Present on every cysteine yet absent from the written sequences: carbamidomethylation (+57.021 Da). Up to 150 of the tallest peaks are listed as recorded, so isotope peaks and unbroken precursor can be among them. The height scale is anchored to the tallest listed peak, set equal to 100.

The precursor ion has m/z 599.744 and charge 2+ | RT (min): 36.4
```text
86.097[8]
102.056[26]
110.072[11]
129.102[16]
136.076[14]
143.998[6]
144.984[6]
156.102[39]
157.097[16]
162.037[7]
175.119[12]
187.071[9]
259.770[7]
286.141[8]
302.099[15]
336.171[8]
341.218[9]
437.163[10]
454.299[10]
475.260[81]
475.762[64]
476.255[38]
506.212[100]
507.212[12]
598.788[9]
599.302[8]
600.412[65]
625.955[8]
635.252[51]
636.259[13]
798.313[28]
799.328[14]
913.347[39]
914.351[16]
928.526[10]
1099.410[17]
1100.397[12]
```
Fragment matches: 102.056 = immonium E, 129.102 = a2, 136.076 = immonium Y, 157.097 = b2, 175.119 = y1, 187.071 = internal GE, 286.141 = b3, 302.099 = internal GED, 506.212 = y5, 507.212 = y5 isotope, 635.252 = y6, 636.259 = y6 isotope, 798.313 = y7, 913.347 = y8, 914.351 = y8 isotope, 1099.410 = y10
Rank 1: VGEDYEGGGCR (99%)
Modifications: only the fixed ones; Formula: C47H71N15O20S; Monoisotopic mass: 1197.4721 Da; Share of listed intensity explained: 48%; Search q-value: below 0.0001; Neutral mass: 1197.473 Da

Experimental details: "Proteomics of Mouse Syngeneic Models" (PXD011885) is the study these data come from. The sample was taken from Mus musculus. The digestion used trypsin. Recorded with HCD fragmentation (instrument: Q Exactive).